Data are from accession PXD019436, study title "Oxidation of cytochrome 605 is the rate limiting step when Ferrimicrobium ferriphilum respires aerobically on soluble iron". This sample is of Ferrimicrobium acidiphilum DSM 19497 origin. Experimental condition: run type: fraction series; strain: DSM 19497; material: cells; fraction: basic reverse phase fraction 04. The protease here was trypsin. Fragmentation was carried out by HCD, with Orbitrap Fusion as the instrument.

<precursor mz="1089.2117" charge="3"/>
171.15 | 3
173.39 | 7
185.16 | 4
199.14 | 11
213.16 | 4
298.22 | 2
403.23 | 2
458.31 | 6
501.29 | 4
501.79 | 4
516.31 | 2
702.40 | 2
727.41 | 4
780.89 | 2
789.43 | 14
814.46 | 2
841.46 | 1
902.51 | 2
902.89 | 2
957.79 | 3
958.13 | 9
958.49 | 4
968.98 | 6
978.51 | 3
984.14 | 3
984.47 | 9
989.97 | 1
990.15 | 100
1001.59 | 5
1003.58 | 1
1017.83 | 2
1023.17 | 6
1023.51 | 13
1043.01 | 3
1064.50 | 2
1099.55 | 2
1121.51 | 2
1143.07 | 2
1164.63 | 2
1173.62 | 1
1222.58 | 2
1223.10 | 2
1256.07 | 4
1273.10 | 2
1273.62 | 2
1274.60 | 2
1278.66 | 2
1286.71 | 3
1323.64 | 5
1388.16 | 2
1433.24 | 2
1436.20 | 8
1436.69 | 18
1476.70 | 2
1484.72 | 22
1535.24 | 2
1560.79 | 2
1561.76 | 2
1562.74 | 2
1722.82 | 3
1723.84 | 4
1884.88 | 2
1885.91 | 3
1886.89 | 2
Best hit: VVVPPQTTC[+57.0215]SLFPNYFHNSVHNPGDIGIR (0.90)
Molecular formula: C147H221N41O42S | Taxon: Ferrimicrobium acidiphilum | Measured neutral mass: 3264.613 Da | Peptide ends: one end was not made by the enzyme | Stretches of unproven order: P5-Q6, C9-F12, P13-H17, S19-V20, P23-D25, I26-R29
Ions assigned: 458.31 = y4, 727.41 = y7, 841.46 = y8, 978.51 = y9, 1164.63 = y11, 1278.66 = y12, 968.98 = y17++, 1222.58 = y21++, 1273.10 = y22++, 1323.64 = y23++, 1436.20 = y25++, 1484.72 = y26++, 990.15 = y26+++, 1023.17 = y27+++, 199.14 = b2, 298.22 = b3, 1043.01 = b18-NH3++, 171.15 = a2, 1023.51 = y27+++ isotope, 1436.69 = y25++ isotope